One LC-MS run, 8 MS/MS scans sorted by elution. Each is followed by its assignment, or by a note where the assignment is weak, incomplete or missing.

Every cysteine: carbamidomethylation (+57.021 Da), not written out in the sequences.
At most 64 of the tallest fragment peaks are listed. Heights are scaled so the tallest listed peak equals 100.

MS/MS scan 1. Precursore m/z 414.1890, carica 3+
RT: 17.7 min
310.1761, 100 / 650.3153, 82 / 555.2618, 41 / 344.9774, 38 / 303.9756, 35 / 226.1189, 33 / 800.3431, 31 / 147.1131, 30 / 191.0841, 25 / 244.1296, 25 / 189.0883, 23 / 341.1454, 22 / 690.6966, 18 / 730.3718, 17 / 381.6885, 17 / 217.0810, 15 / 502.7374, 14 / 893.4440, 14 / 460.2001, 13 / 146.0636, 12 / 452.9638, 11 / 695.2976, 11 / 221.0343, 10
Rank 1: MSEDKPQDYK
Chance of being right: 0.95
Ion assignments: 147.1131 -> y1; 310.1761 -> y2; 650.3153 -> y5; 893.4440 -> y7; 555.2618 -> y9^2; 502.7374 -> y8-H2O^2; 191.0841 -> a2; 189.0883 -> internal SE-CO; 217.0810 -> internal SE; 226.1189 -> internal PQ; 244.1296 -> internal DK; 341.1454 -> internal PQD

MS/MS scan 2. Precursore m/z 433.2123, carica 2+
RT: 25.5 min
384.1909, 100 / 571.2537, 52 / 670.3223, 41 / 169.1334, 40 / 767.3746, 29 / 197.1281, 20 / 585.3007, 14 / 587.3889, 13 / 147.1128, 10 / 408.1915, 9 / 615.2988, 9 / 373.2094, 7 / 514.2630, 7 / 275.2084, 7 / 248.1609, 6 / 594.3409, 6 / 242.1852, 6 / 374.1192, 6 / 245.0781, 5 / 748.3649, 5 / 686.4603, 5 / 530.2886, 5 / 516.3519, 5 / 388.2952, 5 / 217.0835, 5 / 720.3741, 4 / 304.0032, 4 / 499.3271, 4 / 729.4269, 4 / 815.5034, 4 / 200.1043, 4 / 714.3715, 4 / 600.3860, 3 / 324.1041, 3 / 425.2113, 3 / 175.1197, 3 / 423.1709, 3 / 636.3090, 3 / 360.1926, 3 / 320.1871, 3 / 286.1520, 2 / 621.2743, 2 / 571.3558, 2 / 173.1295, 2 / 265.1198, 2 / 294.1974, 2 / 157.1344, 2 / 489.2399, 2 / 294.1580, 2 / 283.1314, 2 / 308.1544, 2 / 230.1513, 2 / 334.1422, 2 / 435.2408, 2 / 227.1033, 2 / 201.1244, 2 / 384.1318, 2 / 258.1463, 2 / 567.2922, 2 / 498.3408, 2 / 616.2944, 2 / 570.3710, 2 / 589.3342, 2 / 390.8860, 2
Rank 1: no confident match

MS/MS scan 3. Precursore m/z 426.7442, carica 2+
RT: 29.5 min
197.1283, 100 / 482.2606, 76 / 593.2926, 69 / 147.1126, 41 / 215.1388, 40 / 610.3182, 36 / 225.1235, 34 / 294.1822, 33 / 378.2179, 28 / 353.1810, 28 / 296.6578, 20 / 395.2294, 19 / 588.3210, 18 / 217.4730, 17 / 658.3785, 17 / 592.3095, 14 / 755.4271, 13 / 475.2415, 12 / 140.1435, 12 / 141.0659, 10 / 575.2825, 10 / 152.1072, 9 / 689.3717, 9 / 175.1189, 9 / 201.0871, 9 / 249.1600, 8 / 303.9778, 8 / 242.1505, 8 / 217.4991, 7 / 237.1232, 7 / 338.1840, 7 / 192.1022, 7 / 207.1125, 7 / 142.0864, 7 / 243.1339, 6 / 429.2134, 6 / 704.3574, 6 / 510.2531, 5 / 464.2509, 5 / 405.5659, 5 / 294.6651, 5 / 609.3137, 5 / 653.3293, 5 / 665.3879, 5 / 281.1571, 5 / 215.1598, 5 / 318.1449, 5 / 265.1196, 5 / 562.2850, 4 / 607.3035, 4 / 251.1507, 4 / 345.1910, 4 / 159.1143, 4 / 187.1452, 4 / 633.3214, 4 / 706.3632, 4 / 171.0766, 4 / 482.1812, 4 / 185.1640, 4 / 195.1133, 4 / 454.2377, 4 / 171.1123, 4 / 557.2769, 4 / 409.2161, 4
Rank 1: PPPSDIVK
Chance of being right: 0.30
Ion assignments: 147.1126 -> y1; 658.3785 -> y6; 755.4271 -> y7; 378.2179 -> y7^2; 195.1133 -> b2; 607.3035 -> b6; 706.3632 -> b7

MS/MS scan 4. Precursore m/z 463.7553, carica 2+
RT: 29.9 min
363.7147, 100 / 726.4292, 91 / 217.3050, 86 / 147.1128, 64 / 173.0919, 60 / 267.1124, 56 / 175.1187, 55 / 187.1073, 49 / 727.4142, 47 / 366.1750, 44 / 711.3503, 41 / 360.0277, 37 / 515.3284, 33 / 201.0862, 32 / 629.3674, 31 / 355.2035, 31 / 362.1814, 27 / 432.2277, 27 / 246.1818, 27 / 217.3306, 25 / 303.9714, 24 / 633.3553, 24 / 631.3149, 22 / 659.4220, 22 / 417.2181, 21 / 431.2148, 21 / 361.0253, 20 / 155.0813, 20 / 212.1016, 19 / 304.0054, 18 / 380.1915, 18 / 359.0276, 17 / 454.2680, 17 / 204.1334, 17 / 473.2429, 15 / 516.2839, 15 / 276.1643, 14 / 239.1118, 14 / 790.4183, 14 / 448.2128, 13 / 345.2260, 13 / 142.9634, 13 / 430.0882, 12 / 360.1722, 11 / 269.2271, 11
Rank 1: AEPNGLAVR
Chance of being right: 0.70
Ion assignments: 175.1187 -> y1; 345.2260 -> y3; 515.3284 -> y5; 629.3674 -> y6; 726.4292 -> y7; 363.7147 -> y7^2; 201.0862 -> b2; 355.2035 -> y7-NH3^2; 173.0919 -> a2

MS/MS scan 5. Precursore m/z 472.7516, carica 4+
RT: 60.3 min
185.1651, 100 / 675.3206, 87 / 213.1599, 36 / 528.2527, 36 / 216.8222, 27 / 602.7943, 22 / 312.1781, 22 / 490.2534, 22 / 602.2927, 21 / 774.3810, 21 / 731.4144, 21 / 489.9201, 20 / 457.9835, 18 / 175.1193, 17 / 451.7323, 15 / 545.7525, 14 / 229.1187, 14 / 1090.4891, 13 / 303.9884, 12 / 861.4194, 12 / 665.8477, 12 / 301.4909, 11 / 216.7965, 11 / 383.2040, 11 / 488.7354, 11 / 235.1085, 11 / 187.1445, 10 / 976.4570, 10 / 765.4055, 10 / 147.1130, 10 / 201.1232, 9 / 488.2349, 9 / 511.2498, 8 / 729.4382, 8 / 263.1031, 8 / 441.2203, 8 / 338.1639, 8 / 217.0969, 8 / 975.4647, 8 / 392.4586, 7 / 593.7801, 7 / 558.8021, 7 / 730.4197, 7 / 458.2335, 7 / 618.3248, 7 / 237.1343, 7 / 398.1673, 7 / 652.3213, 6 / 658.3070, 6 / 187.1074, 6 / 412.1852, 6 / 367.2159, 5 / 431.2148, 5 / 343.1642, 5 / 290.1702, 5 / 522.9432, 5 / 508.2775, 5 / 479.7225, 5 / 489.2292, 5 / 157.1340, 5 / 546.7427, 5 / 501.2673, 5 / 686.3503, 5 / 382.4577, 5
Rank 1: none found
Part of the spectrum fits: IVLDNSVFSEHR, 3+, precursor 472.58. Ions: 175.1193 -> y1; 213.1599 -> b2; 312.1781 -> y2; 441.2203 -> y3; 528.2527 -> y4; 675.3206 -> y5; 861.4194 -> y7; 975.4647 -> y8; 1090.4891 -> y9

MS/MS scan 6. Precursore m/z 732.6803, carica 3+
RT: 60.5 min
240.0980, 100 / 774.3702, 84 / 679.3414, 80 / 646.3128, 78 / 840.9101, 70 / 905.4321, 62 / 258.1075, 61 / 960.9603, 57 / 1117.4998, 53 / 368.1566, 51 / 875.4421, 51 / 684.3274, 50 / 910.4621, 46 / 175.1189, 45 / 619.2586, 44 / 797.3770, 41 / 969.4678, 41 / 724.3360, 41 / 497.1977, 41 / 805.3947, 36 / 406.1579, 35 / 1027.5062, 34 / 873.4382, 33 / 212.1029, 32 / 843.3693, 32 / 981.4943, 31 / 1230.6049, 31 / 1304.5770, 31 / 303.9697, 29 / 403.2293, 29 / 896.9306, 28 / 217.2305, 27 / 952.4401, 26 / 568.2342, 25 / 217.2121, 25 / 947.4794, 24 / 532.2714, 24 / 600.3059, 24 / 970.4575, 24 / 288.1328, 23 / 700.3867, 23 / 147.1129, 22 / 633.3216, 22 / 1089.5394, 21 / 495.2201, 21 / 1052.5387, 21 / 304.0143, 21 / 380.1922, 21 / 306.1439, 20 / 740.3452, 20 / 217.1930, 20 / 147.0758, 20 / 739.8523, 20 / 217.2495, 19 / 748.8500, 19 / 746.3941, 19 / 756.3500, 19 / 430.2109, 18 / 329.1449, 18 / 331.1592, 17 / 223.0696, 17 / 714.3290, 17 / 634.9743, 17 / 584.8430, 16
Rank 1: unassigned

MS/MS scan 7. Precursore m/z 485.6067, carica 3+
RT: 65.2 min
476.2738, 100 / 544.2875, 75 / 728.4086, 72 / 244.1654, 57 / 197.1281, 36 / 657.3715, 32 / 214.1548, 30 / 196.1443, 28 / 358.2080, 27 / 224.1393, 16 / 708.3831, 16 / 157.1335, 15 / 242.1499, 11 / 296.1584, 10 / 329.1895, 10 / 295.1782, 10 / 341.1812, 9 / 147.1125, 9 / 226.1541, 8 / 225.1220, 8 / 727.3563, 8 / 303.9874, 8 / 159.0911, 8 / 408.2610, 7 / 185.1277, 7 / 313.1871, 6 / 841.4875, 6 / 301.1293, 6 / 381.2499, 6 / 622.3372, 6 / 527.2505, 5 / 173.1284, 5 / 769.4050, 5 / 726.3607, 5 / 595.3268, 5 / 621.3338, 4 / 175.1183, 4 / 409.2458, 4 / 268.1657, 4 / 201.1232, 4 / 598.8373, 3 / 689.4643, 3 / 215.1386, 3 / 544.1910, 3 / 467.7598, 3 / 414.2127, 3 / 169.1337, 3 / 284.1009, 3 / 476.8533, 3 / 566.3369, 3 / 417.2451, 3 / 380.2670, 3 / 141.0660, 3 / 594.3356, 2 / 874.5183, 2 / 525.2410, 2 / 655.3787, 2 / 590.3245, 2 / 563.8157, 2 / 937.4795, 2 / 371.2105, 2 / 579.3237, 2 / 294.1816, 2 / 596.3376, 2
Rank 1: no confident match

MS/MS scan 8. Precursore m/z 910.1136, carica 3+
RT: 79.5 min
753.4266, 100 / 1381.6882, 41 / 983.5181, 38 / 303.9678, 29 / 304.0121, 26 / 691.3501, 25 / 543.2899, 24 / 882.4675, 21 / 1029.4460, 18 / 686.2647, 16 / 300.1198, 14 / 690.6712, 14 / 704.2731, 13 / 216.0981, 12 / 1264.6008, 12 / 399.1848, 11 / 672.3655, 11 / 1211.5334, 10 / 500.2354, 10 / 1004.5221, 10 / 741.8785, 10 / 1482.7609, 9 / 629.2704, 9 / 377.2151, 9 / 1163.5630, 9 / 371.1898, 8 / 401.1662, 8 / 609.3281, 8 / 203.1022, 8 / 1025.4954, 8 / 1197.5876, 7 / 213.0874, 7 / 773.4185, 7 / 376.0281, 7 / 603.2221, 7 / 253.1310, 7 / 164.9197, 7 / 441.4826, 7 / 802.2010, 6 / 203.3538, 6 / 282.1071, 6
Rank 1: unidentified

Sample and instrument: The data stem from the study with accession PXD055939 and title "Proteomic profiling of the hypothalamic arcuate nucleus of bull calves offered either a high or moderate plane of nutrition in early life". Taxonomy: Bos taurus. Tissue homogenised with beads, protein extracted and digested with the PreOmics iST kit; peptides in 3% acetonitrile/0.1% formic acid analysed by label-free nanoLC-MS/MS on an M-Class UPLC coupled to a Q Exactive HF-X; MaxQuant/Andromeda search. Sample details: material: hypothalamic arcuate nucleus. The peptides come from proteins digested with trypsin. Fragmentation: HCD.